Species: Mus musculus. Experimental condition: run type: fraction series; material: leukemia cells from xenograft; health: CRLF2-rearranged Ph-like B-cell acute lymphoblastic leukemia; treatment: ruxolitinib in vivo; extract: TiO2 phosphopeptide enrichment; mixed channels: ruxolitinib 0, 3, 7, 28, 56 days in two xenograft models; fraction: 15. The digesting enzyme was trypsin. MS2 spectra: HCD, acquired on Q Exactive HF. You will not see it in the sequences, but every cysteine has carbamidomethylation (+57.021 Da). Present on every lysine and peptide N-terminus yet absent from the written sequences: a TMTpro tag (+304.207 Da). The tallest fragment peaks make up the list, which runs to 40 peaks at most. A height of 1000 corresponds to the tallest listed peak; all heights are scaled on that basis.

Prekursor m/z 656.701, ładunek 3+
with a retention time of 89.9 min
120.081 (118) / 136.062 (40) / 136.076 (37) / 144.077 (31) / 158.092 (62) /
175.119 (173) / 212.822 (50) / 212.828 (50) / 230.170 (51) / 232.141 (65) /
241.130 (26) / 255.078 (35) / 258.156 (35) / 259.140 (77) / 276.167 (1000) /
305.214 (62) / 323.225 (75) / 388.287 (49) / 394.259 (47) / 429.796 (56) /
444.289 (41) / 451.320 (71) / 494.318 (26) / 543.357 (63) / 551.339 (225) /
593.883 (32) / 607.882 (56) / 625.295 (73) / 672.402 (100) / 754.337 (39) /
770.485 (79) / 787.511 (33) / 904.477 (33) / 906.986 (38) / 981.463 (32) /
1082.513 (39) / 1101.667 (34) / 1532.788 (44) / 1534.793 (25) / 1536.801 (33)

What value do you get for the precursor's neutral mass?
It is 1967.081 Da, since (m/z − 1.00728) × 3 gives that value.

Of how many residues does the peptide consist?
Number of residues: 14.

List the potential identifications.
RVLNVTNLEFSDTR
Assignment confidence: high

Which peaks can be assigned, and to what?
276.167  y2
551.339  b7++
175.119  y1
120.081  imm(F)
672.402  b9++
770.485  b4-NH3
259.140  y2-NH3
625.295  y5
543.357  b2-NH3
305.214  whole tag
158.092  y1-NH3
607.882  b8++
394.259  b4++
754.337  y6
1082.513  y9
258.156  y2-H2O
1101.667  b7
787.511  b4
981.463  y8
494.318  b6++

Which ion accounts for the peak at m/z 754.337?
m/z 754.337 is y6: the last 6 residues (EFSDTR), charge 1+.

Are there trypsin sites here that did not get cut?
1 skipped, after R1.

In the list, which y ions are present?
y1, y2, y5, y6, y8 and y9.